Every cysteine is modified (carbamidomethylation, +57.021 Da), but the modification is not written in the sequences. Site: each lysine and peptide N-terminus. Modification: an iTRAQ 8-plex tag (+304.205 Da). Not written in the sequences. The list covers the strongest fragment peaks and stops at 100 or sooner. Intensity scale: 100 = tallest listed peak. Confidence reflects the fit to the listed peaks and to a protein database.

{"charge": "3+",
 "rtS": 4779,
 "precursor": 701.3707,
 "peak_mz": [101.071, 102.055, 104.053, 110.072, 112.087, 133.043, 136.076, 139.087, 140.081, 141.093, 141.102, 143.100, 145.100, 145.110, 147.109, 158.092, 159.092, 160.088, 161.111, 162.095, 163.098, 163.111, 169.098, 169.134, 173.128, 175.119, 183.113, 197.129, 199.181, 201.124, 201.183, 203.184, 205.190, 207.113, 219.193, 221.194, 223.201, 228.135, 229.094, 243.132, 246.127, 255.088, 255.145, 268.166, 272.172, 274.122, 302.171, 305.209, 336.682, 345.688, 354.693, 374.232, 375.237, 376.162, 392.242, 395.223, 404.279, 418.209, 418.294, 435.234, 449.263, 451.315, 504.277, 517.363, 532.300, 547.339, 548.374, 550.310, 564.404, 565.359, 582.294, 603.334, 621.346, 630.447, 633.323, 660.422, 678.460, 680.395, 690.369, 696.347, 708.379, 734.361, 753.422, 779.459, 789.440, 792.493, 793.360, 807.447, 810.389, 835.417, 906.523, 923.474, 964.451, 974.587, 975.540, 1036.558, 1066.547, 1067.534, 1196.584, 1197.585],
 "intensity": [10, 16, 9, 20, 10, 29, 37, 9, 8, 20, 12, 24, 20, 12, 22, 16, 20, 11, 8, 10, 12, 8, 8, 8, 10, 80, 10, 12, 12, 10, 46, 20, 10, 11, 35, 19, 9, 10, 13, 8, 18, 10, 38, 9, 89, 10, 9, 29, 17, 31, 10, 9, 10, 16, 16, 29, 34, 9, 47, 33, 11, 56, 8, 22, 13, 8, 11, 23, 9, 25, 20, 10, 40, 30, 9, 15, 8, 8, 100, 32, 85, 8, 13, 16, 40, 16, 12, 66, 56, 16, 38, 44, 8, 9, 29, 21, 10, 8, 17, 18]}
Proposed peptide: SGTASVVCLLNNFYPR
ID confidence: confident
Next best: none in contention
Intensity explained: 51% | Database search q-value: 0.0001 | Neutral mass: 2101.090 Da
Identified fragments: 690.369 is b_5-H2O, 272.172 is y_2, 708.379 is b_5, 175.119 is y_1, 807.447 is b_6, 810.389 is y_6, 923.474 is y_7, 789.440 is b_6-H2O, 621.346 is b_4, 255.145 is y_2-NH3, 906.523 is b_7, 136.076 is immonium Y, 435.234 is y_3, 696.347 is y_5, 133.043 is immonium C(cam), 550.310 is b_3, 1036.558 is y_8, 582.294 is y_4, 1197.585 is y_9 isotope, 246.127 is internal CL-CO, 1196.584 is y_9, 392.242 is b_1, 376.162 is internal NNF, 158.092 is y_1-NH3, 779.459 is a_6, 229.094 is internal NN, 532.300 is b_3-H2O, 793.360 is y_6-NH3, 449.263 is b_2, 112.087 is immonium R-NH3, 228.135 is internal LN, 1066.547 is b_8, 274.122 is internal CL, 603.334 is b_4-H2O, 418.209 is y_3-NH3

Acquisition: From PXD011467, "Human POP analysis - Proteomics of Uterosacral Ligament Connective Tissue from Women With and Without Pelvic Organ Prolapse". Biological source: Homo sapiens. The sample: material: uterosacral ligament connective tissue. Digestion enzyme: trypsin. These spectra were measured on Q Exactive.